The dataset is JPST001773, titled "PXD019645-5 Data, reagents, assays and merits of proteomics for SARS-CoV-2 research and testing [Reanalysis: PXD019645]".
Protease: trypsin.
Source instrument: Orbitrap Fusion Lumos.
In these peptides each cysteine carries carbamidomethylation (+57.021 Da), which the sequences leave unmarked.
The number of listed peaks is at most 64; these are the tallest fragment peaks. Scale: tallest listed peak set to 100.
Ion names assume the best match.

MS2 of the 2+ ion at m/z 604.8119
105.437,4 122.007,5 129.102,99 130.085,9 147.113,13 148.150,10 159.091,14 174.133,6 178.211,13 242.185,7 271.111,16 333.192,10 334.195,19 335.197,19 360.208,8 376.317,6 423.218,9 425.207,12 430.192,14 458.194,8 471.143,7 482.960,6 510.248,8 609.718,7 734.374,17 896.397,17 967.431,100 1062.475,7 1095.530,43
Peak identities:
y1-H2O	129.102
y1-NH3	130.085
y1	147.113
b2	242.185
y3	423.218
y4	510.248
y7	896.397
y8	967.431
y9	1095.530
Peptide call: LKAEQESFEK, probability 0.95
Mods: none | Calculated monoisotopic mass: 1207.6085 Da | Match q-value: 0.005 | Residues the ladder does not order: E4-E6, F8-E9